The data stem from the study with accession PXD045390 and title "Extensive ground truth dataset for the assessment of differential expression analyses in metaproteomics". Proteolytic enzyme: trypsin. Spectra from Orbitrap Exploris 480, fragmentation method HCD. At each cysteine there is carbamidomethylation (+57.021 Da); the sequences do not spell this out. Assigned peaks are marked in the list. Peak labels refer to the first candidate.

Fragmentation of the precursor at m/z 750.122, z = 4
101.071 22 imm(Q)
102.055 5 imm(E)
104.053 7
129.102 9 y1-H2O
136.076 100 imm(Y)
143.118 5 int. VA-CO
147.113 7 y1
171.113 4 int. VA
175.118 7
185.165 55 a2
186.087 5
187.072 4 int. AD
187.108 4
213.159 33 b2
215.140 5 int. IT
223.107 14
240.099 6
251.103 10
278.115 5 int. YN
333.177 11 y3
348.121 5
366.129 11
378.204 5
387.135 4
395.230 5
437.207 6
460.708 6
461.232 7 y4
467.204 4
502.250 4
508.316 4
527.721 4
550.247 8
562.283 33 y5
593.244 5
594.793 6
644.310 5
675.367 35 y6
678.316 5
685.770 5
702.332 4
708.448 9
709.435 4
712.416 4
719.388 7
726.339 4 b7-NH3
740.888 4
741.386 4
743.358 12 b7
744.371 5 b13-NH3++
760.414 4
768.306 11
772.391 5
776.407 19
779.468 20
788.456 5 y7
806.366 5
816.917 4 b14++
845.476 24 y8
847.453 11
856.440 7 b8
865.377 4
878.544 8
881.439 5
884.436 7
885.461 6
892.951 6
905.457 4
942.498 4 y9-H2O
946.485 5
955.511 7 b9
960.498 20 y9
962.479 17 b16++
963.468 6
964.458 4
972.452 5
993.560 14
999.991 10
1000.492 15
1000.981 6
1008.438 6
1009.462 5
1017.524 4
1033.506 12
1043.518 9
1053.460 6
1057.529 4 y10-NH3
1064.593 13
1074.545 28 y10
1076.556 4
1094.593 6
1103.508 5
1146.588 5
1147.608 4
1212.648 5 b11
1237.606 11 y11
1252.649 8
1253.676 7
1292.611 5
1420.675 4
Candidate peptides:
* IVADTENLVKEYEQQYNDGLITQGEK, 0.99
Theoretical neutral mass: 2996.4615 Da | Share of listed intensity explained: 52% | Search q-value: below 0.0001 | Stretches of unproven order: I1-V2, A3-N7, K10-E11, Y12-Q14, G24-E25
Looks chimeric with: ANSGHPGM(+15.99)PMGMADVATVLFTK, 3+, precursor 750.02. Ions: b2 186.087, y3 395.230, b5 467.204, y4 508.316, b8 768.306, y7 779.468, y9 993.560, y10 1064.593